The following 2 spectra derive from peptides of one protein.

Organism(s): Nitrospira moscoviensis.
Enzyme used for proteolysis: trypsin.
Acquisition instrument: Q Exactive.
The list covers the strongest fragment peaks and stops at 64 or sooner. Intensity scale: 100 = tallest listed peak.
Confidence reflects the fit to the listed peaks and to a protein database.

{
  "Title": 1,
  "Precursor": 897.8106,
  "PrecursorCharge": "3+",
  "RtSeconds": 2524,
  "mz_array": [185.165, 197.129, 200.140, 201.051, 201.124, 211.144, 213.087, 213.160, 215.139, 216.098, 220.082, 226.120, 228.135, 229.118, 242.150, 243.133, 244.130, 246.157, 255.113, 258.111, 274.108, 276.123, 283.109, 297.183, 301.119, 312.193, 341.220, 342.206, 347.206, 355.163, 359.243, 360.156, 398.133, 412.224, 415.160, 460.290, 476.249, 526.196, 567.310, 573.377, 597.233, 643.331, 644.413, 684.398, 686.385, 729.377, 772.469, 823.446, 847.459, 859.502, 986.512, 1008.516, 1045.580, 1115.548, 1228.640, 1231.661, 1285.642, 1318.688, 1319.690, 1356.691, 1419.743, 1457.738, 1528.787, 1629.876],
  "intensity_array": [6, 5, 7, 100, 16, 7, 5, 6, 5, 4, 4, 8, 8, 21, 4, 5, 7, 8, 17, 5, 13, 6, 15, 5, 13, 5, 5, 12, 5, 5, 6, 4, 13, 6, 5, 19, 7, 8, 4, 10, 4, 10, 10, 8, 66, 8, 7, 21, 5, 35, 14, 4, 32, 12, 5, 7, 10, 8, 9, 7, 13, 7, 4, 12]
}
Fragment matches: a2+ (201.124) | int. VSG-H2O (226.120) | b2+ (229.118) | int. VSG (244.130) | y2+ (246.157) | int. PIT (312.193) | b3+ (342.206) | y3+ (359.243) | y4+ (460.290) | b6-H2O+ (567.310) | y5+ (573.377) | y6+ (644.413) | b7+ (684.398) | y7+ (772.469) | b8+ (847.459) | y8+ (859.502) | y9+ (1045.580) | y10+ (1231.661) | y11+ (1318.688) | y11+ M+1 (1319.690) | b13-NH3+ (1356.691) | y12+ (1419.743) | y14+ (1629.876)
Peptide candidates:
#1 N[Deamidated]LIVSGVYSQPITSWWSQALTLAR - 95%

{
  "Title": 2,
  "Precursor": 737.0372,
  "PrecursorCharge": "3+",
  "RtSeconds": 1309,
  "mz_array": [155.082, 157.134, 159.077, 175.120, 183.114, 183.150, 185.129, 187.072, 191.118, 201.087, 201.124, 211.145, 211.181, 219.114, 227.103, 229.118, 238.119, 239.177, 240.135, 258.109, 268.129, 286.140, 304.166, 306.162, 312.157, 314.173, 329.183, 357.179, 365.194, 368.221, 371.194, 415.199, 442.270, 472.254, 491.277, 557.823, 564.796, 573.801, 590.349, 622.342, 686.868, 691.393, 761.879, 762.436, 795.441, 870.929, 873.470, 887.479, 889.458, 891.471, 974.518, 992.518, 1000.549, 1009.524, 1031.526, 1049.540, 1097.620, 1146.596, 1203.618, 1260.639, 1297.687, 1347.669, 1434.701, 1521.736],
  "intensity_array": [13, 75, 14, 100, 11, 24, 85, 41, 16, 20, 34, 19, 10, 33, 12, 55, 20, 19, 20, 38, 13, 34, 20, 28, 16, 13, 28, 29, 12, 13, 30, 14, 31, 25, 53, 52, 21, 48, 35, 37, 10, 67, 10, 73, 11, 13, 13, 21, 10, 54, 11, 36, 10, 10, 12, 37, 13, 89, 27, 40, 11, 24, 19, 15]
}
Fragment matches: int. GP (155.082) | a2+ (157.134) | int. AS (159.077) | y1+ (175.120) | int. TV-H2O (183.114) | b2+ (185.129) | int. EG (187.072) | int. FA-CO (191.118) | int. AE (201.087) | int. TV (201.124) | int. FA (219.114) | int. AEG (258.109) | int. EGV-H2O (268.129) | int. EGV (286.140) | int. GVF (304.166) | y2+ (306.162) | b3+ (314.173) | int. AEGV (357.179) | b4+ (371.194) | y3+ (491.277) | y10-H2O++ (564.796) | y10++ (573.801) | y4+ (590.349) | y5+ (691.393) | y6+ (762.436) | y7-H2O+ (873.470) | y7+ (891.471) | y8-H2O+ (974.518) | y8+ (992.518) | y9-H2O+ (1031.526) | y9+ (1049.540) | y10+ (1146.596) | y11+ (1203.618) | y12+ (1260.639) | y13+ (1347.669) | y14+ (1434.701) | y15+ (1521.736)
Peptide candidates:
#1 LAEGVFASSSGGPGTEATVK[Carbamidomethyl]MR - 90%

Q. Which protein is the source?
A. Putative Vitamin B12 transporter BtuB (NITMOv2_1830, A0A0K2GBC1).

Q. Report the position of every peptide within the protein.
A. LAEGVFASSSGGPGTEATVKMR (84-105), NLIVSGVYSQPITSWWSQALTLAR (282-305).

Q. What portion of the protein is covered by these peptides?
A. 7% (46 of 674 residues).